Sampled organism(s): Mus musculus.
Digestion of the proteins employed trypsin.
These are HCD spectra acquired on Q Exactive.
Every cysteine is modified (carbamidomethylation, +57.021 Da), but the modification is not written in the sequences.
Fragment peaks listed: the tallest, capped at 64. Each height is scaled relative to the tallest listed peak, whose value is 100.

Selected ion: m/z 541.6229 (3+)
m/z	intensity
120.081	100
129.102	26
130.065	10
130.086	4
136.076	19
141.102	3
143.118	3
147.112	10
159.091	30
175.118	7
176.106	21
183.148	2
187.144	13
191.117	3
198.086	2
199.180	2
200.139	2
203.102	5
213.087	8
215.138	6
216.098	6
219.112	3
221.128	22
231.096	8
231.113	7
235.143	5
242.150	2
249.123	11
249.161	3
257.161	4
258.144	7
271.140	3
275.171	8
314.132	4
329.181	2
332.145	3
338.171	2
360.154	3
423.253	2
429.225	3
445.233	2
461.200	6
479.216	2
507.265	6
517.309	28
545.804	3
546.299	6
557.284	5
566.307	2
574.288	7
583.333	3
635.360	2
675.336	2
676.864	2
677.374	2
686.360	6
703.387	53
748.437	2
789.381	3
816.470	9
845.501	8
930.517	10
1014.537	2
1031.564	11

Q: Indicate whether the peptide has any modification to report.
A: Yes, the peptide is modified: a diglycine remnant of ubiquitin on K10.

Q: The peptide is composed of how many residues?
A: Peptide length = 12 residues.

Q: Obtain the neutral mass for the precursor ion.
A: By the relation M = (m/z − 1.00728) × 3, M is 1621.847 Da.

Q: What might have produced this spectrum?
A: FTETLTNIWK[GG]QK
Assignment confidence: 0.99
Alternatives: none close

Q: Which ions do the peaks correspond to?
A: 147.112 y1, 275.171 y2, 517.309 y3, 703.387 y4, 816.470 y5, 930.517 y6, 1031.564 y7, 249.123 b2, 479.216 b4, 129.102 y1-H2O, 130.086 y1-NH3, 257.161 y2-H2O, 258.144 y2-NH3, 686.360 y4-NH3, 1014.537 y7-NH3, 231.113 b2-H2O, 360.154 b3-H2O, 461.200 b4-H2O, 574.288 b5-H2O, 675.336 b6-H2O, 789.381 b7-H2O, 221.128 a2, 187.144 internal TL-CO, 198.086 internal TN-H2O, 203.102 internal TE-CO, 213.087 internal TE-H2O, 215.138 internal TL, 216.098 internal TN, 231.096 internal TE, 314.132 internal TET-H2O, 329.181 internal LTN, 332.145 internal TET, 429.225 internal WK[GG], 557.284 internal WK[GG]Q, 120.081 immonium F, 159.091 immonium W

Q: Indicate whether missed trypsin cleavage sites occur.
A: Missed cleavages: none.